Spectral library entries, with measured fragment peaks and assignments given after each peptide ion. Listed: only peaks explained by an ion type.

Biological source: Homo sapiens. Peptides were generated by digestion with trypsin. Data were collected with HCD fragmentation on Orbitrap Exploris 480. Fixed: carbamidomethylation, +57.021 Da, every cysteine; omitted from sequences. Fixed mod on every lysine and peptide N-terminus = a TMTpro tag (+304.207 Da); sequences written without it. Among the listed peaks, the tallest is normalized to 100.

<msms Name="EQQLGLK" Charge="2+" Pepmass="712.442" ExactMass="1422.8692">
<masses>257.124 305.214 370.208 406.262 434.256 451.319 534.320 562.315 564.403 621.425 662.379 690.374 703.930 734.509 775.463 803.457 843.453 845.540 860.479 862.566 945.569 973.556 990.630</masses>
<heights>9 42 5 20 81 81 13 49 28 86 25 100 4 42 17 57 3 10 55 16 15 32 15</heights>
<assignment>"int QQ" "intact tag" "int QQL" "a1+" "b1+" "y1+" "a2+" "b2+" "y2+" "y3+" "a3+" "b3+" "prec-NH3++" "y4+" "a4+" "b4+" "b5-NH3+" "y5-NH3+" "b5+" "y5+" "a6+" "b6+" "y6+"</assignment>
</msms>
Confidence: 99%

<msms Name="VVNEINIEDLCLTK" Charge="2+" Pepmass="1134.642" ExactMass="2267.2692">
<masses>305.215 343.161 357.177 376.288 404.283 451.320 503.351 552.368 617.394 665.452 718.442 746.437 825.483 831.524 859.520 938.563 973.567 1053.597 1054.597 1086.646 1087.654 1182.635 1215.694 1330.723</masses>
<heights>73 6 8 49 100 90 34 36 23 13 14 54 20 6 27 15 23 9 10 8 10 12 7 8</heights>
<assignment>"intact tag" "int VNE" "int NEI" "a1+" "b1+" "y1+" "b2+" "y2+" "b3+" "y3+" "a4+" "b4+" "y4+" "a5+" "b5+" "y5+" "b6+" "y6+" "y6+ isotope" "b7+" "b7+ isotope" "y7+" "b8+" "b9+"</assignment>
</msms>
Confidence: 99%